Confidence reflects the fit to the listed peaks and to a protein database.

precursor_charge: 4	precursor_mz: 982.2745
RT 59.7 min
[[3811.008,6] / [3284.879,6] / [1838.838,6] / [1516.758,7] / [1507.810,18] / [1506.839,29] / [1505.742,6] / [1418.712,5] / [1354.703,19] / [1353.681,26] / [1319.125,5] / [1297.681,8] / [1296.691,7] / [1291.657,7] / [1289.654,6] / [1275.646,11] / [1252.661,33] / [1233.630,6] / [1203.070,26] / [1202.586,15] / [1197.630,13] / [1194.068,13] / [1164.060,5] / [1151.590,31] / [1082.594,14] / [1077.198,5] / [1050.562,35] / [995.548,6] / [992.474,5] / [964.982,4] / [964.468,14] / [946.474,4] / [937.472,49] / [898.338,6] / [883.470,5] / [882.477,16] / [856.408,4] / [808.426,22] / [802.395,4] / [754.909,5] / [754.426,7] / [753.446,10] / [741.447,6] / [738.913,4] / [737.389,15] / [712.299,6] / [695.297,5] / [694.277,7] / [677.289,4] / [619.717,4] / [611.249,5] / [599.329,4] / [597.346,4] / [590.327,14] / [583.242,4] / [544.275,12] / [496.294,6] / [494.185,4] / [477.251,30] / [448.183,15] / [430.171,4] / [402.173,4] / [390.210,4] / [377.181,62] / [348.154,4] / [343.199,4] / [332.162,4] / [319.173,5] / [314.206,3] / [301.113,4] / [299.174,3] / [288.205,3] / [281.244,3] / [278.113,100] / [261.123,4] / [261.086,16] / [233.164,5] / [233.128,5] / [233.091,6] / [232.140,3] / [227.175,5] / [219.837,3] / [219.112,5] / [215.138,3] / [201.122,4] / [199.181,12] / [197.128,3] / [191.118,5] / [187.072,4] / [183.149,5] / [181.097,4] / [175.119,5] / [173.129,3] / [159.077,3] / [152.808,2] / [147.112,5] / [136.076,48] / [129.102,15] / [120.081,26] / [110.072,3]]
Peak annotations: 175.12 -> y(1), 232.14 -> y(2), 319.17 -> y(3), 390.21 -> y(4), 477.25 -> y(5), 590.33 -> y(6), 737.39 -> y(7), 808.43 -> y(8), 937.47 -> y(9), 1050.56 -> y(10), 1151.59 -> y(11), 1252.66 -> y(12), 1353.68 -> y(13), 1516.76 -> y(14), 301.11 -> internal AGGD, 348.15 -> internal EAF, 120.08 -> immonium F, 136.08 -> immonium Y
Proposed sequence: [Carbamyl]-ELLAIPVVKGRKTEKEKFAGGDYTTTIEAFISASGR (90%)
Formula: C175H285N47O55
Calculated mass: 3925.0949 Da
Intensity explained: 33%
Cleavages seen: 14 of 35
Protein: Bifunctional glutamate/proline--tRNA ligase (EPRS1, P07814)
Protein positions: 1199-1234
Organism: Homo sapiens
Stretches of unproven order: E1-D22

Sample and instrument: The sample originates from Homo sapiens. How were the ions fragmented? By HCD.